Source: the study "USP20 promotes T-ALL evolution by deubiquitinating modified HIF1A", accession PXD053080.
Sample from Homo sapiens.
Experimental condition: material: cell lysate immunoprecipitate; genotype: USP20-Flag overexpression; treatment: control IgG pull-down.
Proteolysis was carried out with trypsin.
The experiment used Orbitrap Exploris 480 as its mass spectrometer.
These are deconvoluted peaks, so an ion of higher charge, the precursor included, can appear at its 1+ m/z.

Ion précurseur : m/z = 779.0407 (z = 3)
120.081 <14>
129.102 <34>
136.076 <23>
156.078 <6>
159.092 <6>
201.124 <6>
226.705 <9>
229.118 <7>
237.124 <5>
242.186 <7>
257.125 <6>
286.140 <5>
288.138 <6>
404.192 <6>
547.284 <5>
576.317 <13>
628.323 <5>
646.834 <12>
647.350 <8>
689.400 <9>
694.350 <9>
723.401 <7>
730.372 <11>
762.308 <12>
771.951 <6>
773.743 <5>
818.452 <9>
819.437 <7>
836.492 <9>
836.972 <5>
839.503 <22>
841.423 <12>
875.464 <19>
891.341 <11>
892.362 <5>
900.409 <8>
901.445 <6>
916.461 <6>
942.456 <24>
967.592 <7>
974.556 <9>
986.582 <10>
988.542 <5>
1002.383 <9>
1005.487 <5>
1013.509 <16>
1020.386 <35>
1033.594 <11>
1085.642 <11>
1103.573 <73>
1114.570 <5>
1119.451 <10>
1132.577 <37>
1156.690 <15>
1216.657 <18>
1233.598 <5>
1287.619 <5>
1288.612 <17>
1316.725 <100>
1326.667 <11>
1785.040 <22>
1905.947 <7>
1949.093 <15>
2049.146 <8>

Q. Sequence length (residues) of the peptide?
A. Number of residues: 20.

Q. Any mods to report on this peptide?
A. Nope.

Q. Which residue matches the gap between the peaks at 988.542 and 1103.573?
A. Observed 115.031, residue mass 115.027, matched to aspartate (D).

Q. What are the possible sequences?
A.
1. DHPIILEGLDLVEEDDQFTH | secure

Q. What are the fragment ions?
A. 120.081 (imm F); 156.078 (y1); 257.125 (y2); 286.140 (GLD internal); 404.192 (y3); 576.317 (b5); 689.400 (b6); 762.308 (y6); 818.452 (b7); 875.464 (b8); 891.341 (y7); 988.542 (b9); 1002.383 (y8-H2O); 1020.386 (y8); 1103.573 (b10); 1119.451 (y9); 1216.657 (b11)

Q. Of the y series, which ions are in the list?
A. y1, y2, y3, y6, y7, y8 and y9.

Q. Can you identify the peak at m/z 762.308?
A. m/z 762.308 = y6; the last 6 residues (DDQFTH), charge 1+.

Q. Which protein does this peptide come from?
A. Pre-mRNA-splicing factor CWC22 homolog (CWC22, Q9HCG8), residues 349 to 368.